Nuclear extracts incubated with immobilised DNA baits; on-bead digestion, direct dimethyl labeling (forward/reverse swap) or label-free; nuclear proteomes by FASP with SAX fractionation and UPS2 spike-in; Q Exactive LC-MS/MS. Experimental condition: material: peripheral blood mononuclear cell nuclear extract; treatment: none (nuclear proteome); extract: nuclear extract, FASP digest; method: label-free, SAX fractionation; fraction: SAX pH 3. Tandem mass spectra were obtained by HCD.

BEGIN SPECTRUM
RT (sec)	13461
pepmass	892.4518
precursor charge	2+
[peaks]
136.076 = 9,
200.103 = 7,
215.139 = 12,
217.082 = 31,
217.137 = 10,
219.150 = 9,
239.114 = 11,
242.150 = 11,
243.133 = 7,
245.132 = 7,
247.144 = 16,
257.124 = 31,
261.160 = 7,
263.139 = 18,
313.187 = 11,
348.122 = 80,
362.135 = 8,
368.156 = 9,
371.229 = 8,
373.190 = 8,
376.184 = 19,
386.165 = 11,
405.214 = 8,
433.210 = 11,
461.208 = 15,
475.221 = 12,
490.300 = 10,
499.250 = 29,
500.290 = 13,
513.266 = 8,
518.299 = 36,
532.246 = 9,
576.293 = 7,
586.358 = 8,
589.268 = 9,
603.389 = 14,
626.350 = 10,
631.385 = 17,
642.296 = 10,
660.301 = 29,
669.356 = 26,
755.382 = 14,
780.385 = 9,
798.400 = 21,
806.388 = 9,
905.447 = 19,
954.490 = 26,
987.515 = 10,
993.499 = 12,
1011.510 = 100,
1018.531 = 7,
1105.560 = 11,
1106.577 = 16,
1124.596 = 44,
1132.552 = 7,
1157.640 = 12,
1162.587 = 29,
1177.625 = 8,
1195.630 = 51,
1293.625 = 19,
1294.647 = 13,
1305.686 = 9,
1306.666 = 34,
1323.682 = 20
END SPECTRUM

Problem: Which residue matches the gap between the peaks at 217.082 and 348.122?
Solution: The two peaks differ by 131.040; this matches methionine (M), residue mass 131.040.

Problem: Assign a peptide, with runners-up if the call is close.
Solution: TDMIQALGGVEGILEHT
Est. probability: 99%

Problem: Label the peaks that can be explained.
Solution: int(QA) (200.103) | int(LE-CO) (215.139) | b2+ (217.082) | int(MI-CO) (217.137) | y2-H2O+ (239.114) | int(IQ) (242.150) | int(LE) (243.133) | int(MI) (245.132) | y2+ (257.124) | int(IQA) (313.187) | b3+ (348.122) | y3-H2O+ (368.156) | int(MIQ) (373.190) | y3+ (386.165) | a4+ (433.210) | b4+ (461.208) | y4+ (499.250) | b5+ (589.268) | b6-H2O+ (642.296) | b6+ (660.301) | y6+ (669.356) | b7-H2O+ (755.382) | y7-H2O+ (780.385) | y7+ (798.400) | y9+ (954.490) | y10-H2O+ (993.499) | y10+ (1011.510) | y11-H2O+ (1106.577) | y11+ (1124.596) | y12-H2O+ (1177.625) | y12+ (1195.630) | y13-H2O+ (1305.686) | y13-NH3+ (1306.666) | y13+ (1323.682)

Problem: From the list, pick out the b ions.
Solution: b2, b3, b4, b5 and b6.